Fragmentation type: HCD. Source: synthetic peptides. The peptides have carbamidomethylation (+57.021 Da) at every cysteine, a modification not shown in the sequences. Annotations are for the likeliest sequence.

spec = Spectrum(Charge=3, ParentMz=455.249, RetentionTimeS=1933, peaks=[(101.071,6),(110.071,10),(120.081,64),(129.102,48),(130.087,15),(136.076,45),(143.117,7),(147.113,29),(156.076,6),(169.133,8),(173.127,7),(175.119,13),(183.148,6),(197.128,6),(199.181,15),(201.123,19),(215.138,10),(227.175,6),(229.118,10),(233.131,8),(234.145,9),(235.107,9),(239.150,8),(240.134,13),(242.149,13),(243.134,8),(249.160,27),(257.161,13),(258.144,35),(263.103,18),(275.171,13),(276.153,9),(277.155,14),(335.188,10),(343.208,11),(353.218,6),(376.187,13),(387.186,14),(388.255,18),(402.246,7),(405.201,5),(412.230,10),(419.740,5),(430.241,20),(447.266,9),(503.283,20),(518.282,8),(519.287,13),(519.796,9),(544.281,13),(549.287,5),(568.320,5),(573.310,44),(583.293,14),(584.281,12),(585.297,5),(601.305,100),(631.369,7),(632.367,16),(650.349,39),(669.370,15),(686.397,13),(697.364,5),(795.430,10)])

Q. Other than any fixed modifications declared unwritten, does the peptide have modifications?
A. No, there is none to report.

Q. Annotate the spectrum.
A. 101.071 [imm. Q], 120.081 [b2-17(2+)], 129.102 [y1-18], 130.087 [y1-17], 147.113 [y1], 201.123 [internal-DL-28], 229.118 [internal-DL], 235.107 [internal-FD-28], 239.150 [b2-17], 242.149 [internal-LQ], 257.161 [y2-18], 258.144 [y2-17], 263.103 [internal-FD], 275.171 [y2], 343.208 [b3], 376.187 [internal-IFD], 388.255 [y3], 402.246 [a4], 412.230 [b4-18], 430.241 [b4], 503.283 [y4], 544.281 [b5], 573.310 [a6], 583.293 [b6-18], 584.281 [b6-17], 601.305 [b6], 650.349 [y5], 697.364 [b7-17]

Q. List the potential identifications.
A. RVSSNGIFDLQK
Est. probability: 0.99

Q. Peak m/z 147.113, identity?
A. At m/z 147.113 the ion is y1, which denotes the last residue (K), charge 1+.

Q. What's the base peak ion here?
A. m/z 601.305, ion b6, the first 6 residues (RVSSNG), charge 1+.

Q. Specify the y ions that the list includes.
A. y1, y2, y3, y4 and y5.

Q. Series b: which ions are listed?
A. b3, b4, b5 and b6.